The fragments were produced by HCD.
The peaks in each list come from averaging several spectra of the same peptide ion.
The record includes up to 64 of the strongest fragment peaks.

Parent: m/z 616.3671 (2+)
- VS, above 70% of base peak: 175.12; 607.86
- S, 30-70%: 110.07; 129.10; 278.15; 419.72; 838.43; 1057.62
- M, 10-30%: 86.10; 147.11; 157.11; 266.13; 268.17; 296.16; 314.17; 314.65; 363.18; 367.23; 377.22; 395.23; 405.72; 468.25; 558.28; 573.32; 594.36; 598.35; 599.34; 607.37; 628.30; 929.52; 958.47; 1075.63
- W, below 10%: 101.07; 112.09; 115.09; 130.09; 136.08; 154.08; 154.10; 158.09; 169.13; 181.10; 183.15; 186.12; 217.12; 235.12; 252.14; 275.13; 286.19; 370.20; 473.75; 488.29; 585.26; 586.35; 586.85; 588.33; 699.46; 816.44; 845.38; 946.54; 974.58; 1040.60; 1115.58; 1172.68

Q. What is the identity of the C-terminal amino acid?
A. Arginine, written R.

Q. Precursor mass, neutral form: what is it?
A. 1230.720 Da = 2 × (m/z − 1.00728).

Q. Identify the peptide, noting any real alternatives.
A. RTFQPSVLKR - secure, 99%

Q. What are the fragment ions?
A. 86.10 imm(L/I); 101.07 imm(Q); 112.09 imm(R-NH3); 157.11 y1-H2O; 158.09 y1-NH3; 175.12 y1; 286.19 y2-NH3; 607.37 p-H2O 2+; 607.86 p-NH3 2+; 699.46 y6; 816.44 b7; 929.52 b8; 974.58 y8; 1040.60 b9-NH3; 1057.62 b9; 1075.63 y9

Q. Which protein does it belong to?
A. Large ribosomal subunit protein bL34 (rpmH, P0A7P5), residues 3 to 12.

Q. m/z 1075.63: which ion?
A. m/z 1075.63 corresponds to y9, i.e. the last 9 residues (TFQPSVLKR), charge 1+.